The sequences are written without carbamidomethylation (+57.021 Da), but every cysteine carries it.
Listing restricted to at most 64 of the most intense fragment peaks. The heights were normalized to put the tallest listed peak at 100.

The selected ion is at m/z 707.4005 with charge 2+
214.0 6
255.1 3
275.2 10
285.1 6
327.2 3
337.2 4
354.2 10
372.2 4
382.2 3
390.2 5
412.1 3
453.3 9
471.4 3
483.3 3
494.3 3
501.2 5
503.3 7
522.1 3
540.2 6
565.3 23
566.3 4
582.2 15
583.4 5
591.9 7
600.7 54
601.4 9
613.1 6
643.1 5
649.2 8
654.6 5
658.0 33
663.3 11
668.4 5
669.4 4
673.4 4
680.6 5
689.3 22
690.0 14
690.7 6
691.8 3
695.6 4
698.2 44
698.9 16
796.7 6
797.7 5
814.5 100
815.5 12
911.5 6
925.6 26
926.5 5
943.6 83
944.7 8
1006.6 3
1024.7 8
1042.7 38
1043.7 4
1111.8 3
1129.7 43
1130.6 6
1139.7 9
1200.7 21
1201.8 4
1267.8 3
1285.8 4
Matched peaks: 275.2 = y(2) | 390.2 = y(3) | 503.3 = y(4) | 814.5 = y(7) | 943.6 = y(8) | 1042.7 = y(9) | 1129.7 = y(10) | 565.3 = y(10)^2+ | 1200.7 = y(11) | 600.7 = y(11)^2+ | 658.0 = y(12)^2+ | 285.1 = b(3) | 372.2 = b(4) | 471.4 = b(5) | 911.5 = b(9) | 1024.7 = b(10) | 1139.7 = b(11) | 1267.8 = b(12) | 925.6 = y(8)-H2O | 649.2 = y(12)-H2O^2+ | 354.2 = b(4)-H2O | 453.3 = b(5)-H2O | 1006.6 = b(10)-H2O | 698.2 = p-H2O^2+ | 815.5 = y(7) M+1 | 944.7 = y(8) M+1 | 1043.7 = y(9) M+1 | 1130.6 = y(10) M+1 | 1201.8 = y(11) M+1
Interpretation: VNASVEPTLIDKK (0.99)
Precursor mass error: -0.7 ppm | Cleavages seen: 10 of 12 | From protein: Homoserine dehydrogenase (metL, A0A0H3K8E1) | Protein positions: 259-271 | Organism: Staphylococcus aureus | Measured neutral mass: 1412.786 Da | Order taken from the database: P7-L9

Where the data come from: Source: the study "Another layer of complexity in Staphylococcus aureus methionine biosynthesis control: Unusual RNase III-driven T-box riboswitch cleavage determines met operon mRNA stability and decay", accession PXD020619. The specimen is from Staphylococcus aureus subsp. aureus str. Newman. Proteins were cut into peptides with trypsin. Fragmentation | CID. Expect fragment mass errors of up to 0.5 m/z.